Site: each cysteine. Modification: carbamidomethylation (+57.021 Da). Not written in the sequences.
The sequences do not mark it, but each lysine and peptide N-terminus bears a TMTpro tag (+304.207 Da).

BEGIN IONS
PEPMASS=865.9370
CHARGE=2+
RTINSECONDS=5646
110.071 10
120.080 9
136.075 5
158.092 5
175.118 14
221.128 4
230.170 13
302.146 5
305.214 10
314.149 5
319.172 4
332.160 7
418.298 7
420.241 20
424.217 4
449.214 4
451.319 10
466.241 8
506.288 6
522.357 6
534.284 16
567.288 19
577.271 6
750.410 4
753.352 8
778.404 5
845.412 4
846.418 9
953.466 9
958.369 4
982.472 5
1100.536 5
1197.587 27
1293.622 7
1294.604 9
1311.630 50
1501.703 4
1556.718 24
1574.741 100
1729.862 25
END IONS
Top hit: DNPFSLGETFGSR (prob. 99%)
Modified residues: only the fixed ones | Calculated mass: 1729.8596 Da | Precursor mass error: -0.1 ppm | Explained intensity: 52% | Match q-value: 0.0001 | Neutral mass: 1729.859 Da
Interpreted peaks: 120.080 = immonium F | 158.092 = y1-NH3 | 175.118 = y1 | 302.146 = y3-NH3 | 305.214 = cleaved tag | 314.149 = PFS-H2O internal | 319.172 = y3 | 332.160 = PFS internal | 420.241 = b1 | 449.214 = y4-NH3 | 466.241 = y4 | 506.288 = a2 | 534.284 = b2 | 567.288 = y5 | 750.410 = a4 | 753.352 = y7 | 778.404 = b4 | 953.466 = y9 | 1100.536 = y10 | 1197.587 = y11 | 1293.622 = y12-H2O | 1294.604 = y12-NH3 | 1311.630 = y12

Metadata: Species sampled: Mus musculus. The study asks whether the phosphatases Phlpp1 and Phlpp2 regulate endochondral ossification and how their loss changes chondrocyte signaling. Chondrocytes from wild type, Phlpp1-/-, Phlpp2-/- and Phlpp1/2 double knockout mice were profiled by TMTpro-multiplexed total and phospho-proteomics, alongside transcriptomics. Recorded for this sample: material: chondrocytes; extract: total protein (unenriched); fraction: 04. Proteolysis: trypsin. Run on Orbitrap Fusion Lumos.